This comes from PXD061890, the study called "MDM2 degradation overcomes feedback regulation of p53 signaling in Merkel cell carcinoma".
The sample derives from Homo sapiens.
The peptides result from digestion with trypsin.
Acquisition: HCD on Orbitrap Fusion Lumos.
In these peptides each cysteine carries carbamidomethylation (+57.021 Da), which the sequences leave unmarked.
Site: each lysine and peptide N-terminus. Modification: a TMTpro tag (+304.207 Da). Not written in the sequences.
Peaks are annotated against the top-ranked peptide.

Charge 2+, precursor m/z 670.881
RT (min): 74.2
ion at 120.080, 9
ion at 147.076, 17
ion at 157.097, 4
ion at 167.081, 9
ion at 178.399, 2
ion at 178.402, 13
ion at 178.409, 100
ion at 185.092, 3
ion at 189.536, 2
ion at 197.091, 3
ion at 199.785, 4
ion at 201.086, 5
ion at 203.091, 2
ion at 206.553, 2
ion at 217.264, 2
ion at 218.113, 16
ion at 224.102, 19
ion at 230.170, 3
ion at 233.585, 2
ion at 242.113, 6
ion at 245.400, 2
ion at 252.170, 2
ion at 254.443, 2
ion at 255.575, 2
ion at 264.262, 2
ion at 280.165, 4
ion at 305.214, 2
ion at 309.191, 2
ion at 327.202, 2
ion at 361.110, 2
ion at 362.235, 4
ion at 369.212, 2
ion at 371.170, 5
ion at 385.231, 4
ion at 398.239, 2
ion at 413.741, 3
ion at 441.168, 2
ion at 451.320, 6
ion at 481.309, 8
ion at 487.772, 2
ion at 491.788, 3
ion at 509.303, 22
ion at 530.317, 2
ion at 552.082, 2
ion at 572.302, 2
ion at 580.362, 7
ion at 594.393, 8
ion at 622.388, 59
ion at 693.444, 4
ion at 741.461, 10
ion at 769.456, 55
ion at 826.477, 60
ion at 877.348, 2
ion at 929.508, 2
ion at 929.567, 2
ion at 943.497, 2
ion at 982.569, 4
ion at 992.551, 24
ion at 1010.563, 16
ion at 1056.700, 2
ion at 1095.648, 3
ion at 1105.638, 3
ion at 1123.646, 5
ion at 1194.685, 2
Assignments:
mz,ion
147.076,y1 +Q
218.113,y2 +A
572.302,y6
362.235,b1 +G
509.303,b2 +F
622.388,b3 +L
769.456,b4 +F
826.477,b5 +G
1010.563,b7 +PS
1123.646,b8 +L
1194.685,b9 +A
201.086,y2-NH3
992.551,b7-H2O
1105.638,b8-H2O
481.309,a2
594.393,a3
741.461,a4
982.569,a7
1095.648,a8
157.097,int PS-CO
167.081,int PS-H2O
185.092,int PS
224.102,int GPS-H2O
242.113,int GPS
369.212,int PSLA
120.080,Imm-F
305.214,whole tag
First choice: GFLFGPSLAQ
Reliability: 99%
Explained intensity: 64%
Bonds covered: 8 of 9
Taxon: Homo sapiens
Measured neutral mass: 1339.747 Da
Cleavage: one end was not made by the enzyme